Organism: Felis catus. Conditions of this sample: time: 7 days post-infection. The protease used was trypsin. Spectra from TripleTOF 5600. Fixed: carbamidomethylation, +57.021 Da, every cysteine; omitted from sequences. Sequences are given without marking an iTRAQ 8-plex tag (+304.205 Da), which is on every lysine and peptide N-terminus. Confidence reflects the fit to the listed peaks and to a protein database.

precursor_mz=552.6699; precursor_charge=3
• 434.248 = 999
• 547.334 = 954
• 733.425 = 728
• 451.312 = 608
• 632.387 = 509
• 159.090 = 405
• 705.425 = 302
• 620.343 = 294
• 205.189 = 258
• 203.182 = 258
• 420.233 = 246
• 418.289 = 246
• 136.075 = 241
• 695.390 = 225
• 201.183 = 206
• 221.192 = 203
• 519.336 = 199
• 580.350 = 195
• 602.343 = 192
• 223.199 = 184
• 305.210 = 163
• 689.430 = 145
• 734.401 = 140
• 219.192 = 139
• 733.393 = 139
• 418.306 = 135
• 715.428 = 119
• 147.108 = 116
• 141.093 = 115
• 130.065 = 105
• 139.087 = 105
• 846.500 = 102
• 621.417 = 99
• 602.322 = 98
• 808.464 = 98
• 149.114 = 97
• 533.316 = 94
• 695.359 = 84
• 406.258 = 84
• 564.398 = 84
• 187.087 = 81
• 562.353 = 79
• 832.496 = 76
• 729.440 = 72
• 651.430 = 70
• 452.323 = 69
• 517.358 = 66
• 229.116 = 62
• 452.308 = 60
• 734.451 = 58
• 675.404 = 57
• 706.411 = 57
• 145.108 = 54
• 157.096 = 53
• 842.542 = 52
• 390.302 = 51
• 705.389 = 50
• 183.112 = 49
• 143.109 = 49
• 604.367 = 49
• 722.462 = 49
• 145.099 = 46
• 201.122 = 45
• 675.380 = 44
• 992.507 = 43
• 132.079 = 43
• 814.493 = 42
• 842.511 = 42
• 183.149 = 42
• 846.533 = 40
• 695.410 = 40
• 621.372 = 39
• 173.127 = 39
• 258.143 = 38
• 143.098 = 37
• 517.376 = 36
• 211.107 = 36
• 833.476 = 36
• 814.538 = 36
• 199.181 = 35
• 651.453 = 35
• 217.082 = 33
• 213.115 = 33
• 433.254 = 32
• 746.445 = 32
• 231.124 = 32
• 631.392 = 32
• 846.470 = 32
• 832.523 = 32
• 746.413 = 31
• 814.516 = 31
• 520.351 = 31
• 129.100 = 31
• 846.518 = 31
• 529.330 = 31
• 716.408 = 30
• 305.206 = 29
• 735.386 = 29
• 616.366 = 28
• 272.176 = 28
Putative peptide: LVDPLYSIK
Match probability: 0.99
Alternative assignments: -
Modifications: only the fixed ones; Mass error: -14.5 ppm; Bond coverage: 8 of 8; Protein: Glucosamine-6-phosphate isomerase (GNPDA1, A0ABI8AI95); Taxon: Felis catus; Order not fixed by the main ion series: none
What each peak is: y1 at 451.312; b3 at 632.387; b1 at 418.289; imm(Y) at 136.075; whole tag at 305.210; y2 at 564.398; b4 at 729.440; y3 at 651.430; b2 at 517.358; a1 at 390.302; y4 at 814.493